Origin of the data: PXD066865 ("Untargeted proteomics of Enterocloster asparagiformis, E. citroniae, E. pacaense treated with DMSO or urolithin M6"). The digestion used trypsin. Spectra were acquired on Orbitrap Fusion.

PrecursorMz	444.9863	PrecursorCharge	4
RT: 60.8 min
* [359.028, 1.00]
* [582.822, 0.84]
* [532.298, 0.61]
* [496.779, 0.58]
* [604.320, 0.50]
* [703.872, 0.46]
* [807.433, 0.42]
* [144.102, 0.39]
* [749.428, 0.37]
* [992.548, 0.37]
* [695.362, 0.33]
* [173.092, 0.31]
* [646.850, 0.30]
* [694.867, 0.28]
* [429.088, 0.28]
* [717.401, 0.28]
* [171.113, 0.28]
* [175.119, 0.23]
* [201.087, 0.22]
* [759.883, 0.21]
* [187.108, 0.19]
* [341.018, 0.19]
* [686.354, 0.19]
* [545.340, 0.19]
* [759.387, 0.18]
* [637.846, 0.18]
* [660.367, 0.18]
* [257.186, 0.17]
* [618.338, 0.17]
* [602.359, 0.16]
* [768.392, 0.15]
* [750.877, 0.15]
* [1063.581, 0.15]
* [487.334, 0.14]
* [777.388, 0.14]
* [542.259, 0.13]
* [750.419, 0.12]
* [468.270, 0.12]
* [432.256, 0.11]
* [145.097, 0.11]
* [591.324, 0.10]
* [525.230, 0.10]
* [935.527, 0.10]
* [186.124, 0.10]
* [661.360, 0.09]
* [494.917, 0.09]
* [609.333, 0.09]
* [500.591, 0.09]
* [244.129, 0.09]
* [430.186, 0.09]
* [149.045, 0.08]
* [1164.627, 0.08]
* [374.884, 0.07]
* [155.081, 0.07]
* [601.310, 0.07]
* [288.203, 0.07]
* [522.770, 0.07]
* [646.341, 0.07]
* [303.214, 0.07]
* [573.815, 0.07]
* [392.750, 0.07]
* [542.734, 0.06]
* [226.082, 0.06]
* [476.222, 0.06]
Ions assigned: 145.097 = internal AT-CO | 155.081 = internal AT-H2O | 171.113 = b2 | 173.092 = internal AT | 175.119 = y1 | 186.124 = internal GK | 201.087 = internal AE | 244.129 = internal ATA | 432.256 = y3 | 468.270 = y7^2 | 496.779 = y8^2 | 525.230 = b6-NH3 | 532.298 = y9^2 | 542.259 = b6 | 545.340 = y4 | 573.815 = y10-H2O^2 | 582.822 = y10^2 | 609.333 = y11-H2O^2 | 618.338 = y11^2 | 637.846 = y12-H2O^2 | 646.850 = y12^2 | 660.367 = y5 | 694.867 = y13-H2O^2 | 695.362 = y13-NH3^2 | 703.872 = y13^2 | 759.387 = y14-H2O^2 | 759.883 = y14-NH3^2 | 768.392 = y14^2 | 807.433 = y6 | 935.527 = y7 | 992.548 = y8 | 1063.581 = y9 | 1164.627 = y10
Possible sequences:
* VAAENGATAGKFDLAK(cm)R 0.40
* VAAENGATAGK(cm)FDLAKR 0.25
* something unlisted 0.35
Too few site-determining ions to place the modification firmly.
Observed mass: 1775.916 Da